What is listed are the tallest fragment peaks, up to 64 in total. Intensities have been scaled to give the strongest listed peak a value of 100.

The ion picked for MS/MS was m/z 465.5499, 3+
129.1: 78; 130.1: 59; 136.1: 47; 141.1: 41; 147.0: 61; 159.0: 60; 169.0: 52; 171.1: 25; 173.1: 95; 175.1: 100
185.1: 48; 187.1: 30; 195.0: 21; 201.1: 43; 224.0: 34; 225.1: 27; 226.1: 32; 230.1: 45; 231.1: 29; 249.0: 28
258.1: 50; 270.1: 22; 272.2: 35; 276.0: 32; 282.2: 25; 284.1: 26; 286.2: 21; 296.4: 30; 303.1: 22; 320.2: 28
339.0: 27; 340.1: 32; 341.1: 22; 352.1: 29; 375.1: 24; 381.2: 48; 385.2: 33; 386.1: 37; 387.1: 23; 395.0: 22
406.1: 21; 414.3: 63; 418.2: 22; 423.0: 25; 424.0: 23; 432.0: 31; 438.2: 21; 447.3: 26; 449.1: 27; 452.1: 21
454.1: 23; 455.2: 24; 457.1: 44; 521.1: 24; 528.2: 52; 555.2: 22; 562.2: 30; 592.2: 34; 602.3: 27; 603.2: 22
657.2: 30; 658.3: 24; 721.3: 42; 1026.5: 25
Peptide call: EGTEAWEAAM(+15.99)KR, 99%
Mods: oxidation on M10
Calculated mass: 1393.6296 Da
Explained intensity: 18%
Organism: Rattus norvegicus
Fragment assignments: 175.1 y1, 159.0 imm W, 721.3 y6, 592.2 y5, 187.1 b2, 352.1 y6-18(2+), 521.1 y4, 454.1 y7(2+), 270.1 b3-18, 303.1 y2, 286.2 y2-17

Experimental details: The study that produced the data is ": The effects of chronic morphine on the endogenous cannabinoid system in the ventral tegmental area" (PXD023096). This sample is of Rattus norvegicus origin. The instrument in this experiment was Orbitrap Fusion Lumos. Fragment masses are of low resolution, good to about 0.5 m/z.